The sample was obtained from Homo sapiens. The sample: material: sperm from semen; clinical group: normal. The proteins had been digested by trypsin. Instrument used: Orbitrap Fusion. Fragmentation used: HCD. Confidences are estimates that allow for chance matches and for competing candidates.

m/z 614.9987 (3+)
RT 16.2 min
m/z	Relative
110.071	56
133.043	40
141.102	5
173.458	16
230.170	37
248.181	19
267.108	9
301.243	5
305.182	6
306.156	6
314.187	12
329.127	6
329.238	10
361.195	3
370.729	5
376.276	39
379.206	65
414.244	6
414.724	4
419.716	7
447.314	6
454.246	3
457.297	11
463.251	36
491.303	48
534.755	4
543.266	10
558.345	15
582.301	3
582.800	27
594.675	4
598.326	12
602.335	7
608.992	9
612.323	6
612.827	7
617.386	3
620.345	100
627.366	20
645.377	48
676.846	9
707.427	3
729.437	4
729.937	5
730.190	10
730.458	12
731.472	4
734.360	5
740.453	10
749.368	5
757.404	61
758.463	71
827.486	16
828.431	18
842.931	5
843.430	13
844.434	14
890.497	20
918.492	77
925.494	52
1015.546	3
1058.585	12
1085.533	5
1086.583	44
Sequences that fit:
* (tmt)-VQTSLC(cam)PAHQ(deam)DK(tmt) (confidence 0.99)
Chemical formula: C73[13C]8H133N19[15N]2O25S
Theoretical neutral mass: 1841.9711 Da
Cleavages seen: 11 of 11
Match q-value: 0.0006
Species: Homo sapiens
Measured neutral mass: 1841.974 Da
Annotation: 110.071 [immonium H] | 133.043 [immonium C(cam)] | 230.170 [intact tag] | 267.108 [int. HQ(deam)] | 301.243 [a1] | 306.156 [int. PAH] | 329.127 [int. C(cam)PA] | 329.238 [b1] | 376.276 [y1] | 379.206 [y4++] | 414.724 [y5++] | 454.246 [y6-H2O++] | 457.297 [b2] | 463.251 [y6++] | 491.303 [y2] | 534.755 [y7-NH3++] | 543.266 [y7++] | 558.345 [b3] | 602.335 [y3-H2O] | 608.992 [p-H2O+++] | 612.323 [b9++] | 612.827 [b9++ 13C] | 617.386 [a4] | 620.345 [y3] | 627.366 [b4-H2O] | 645.377 [b4] | 676.846 [b10++] | 734.360 [b11++] | 740.453 [b5-H2O] | 749.368 [y11-NH3++] | 757.404 [y4] | 758.463 [b5] | 890.497 [a6] | 918.492 [b6] | 925.494 [y6] | 1015.546 [b7] | 1058.585 [a8] | 1085.533 [y7] | 1086.583 [b8]